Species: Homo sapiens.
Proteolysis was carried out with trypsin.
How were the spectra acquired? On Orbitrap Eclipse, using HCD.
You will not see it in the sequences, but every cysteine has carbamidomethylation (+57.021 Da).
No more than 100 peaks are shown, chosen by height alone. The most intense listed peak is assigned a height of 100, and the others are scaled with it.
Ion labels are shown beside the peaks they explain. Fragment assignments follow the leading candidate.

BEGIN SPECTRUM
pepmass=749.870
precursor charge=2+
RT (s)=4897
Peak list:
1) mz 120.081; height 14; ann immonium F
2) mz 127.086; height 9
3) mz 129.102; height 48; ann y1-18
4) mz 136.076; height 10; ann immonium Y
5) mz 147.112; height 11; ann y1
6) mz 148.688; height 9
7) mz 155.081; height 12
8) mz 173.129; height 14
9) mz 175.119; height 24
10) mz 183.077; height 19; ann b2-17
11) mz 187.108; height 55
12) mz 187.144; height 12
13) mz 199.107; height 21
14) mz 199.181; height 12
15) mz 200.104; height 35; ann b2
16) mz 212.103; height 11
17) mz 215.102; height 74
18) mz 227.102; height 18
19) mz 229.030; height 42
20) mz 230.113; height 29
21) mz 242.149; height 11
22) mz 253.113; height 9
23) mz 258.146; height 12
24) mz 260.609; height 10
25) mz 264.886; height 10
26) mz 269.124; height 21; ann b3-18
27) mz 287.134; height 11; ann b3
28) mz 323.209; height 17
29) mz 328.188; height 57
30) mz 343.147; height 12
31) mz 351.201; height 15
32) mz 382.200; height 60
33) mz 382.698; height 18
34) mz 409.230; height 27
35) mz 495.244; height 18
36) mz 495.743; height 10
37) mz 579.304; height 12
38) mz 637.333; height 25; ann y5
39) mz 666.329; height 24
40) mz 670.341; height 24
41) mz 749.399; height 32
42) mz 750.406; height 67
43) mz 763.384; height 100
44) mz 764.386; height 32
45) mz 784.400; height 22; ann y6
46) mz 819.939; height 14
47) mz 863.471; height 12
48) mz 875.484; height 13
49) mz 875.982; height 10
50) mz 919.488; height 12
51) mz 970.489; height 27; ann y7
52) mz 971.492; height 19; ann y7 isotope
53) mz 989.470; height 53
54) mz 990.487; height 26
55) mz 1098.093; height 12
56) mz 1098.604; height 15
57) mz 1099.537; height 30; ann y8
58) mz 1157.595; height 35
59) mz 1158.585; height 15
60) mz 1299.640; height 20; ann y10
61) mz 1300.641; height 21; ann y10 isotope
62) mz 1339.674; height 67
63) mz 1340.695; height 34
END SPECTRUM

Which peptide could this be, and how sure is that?
1) AQSLEWFYNNVK	0.99